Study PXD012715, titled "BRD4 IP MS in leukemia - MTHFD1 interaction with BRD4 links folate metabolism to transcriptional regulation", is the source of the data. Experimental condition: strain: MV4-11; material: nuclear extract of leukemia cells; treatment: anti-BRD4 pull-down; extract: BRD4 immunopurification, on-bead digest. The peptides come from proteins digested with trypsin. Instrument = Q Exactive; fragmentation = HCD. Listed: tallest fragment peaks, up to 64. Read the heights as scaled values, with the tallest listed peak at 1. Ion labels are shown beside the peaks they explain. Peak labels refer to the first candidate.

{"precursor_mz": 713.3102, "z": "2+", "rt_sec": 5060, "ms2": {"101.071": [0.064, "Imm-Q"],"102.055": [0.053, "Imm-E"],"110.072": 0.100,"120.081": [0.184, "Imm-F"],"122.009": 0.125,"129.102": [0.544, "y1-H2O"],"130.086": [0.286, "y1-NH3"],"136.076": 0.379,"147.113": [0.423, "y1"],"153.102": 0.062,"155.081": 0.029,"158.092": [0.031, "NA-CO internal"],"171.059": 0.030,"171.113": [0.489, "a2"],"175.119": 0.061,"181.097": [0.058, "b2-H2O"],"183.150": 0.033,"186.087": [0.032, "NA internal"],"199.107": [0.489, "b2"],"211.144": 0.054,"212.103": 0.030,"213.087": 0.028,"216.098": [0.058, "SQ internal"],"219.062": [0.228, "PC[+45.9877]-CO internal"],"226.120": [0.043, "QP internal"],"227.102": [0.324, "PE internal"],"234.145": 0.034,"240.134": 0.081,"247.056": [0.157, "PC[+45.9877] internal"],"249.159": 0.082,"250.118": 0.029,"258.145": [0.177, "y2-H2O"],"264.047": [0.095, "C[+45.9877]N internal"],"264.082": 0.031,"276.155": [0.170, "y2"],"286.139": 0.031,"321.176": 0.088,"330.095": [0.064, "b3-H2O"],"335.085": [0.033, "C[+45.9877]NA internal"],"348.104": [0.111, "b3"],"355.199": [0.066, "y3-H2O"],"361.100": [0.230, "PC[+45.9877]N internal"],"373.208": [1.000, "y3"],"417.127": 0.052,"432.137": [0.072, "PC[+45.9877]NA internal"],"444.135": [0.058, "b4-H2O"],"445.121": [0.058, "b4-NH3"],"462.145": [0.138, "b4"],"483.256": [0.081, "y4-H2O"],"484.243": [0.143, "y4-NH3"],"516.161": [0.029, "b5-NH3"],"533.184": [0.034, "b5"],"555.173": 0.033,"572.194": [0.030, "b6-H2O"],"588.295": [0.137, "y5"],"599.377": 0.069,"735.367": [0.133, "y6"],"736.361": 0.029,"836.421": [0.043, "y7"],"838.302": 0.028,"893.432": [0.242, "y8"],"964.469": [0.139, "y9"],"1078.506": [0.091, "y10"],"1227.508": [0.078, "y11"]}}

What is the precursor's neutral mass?
It is 1424.606 Da, since (m/z − 1.00728) × 2 gives that value.

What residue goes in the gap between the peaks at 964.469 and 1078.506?
Spacing 114.037 -> asparagine (N), residue mass 114.043.

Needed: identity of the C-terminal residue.
Lysine (K)

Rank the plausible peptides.
TPC[+45.9877]NAGTFSQPEK, firm

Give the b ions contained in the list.
b2, b3, b4 and b5.